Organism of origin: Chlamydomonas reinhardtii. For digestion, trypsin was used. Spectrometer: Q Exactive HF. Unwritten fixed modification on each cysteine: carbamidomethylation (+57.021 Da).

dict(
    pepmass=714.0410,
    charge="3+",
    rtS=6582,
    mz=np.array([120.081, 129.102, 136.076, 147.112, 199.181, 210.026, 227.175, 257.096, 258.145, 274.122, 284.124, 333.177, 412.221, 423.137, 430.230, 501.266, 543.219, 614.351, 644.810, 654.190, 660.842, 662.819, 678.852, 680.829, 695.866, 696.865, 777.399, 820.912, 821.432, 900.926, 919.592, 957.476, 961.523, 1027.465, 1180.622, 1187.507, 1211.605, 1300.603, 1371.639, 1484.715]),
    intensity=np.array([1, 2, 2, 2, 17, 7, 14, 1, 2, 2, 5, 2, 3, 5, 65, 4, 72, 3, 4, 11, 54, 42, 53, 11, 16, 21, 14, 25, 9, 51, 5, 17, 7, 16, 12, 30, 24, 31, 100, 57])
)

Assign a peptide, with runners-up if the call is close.
LLICSYGAITRYDLAPGEK [confident, 99%]

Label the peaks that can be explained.
430.23 → y4
900.93 → y16^2
820.91 → y15^2
957.48 → y17^2
199.18 → a2
695.87 → y13^2
777.40 → y14^2
227.18 → b2
284.12 → int(PGE)
501.27 → y5
412.22 → y4-H2O
614.35 → y6
333.18 → y3
258.15 → y2-H2O
129.10 → y1-H2O
147.11 → y1
136.08 → Y immonium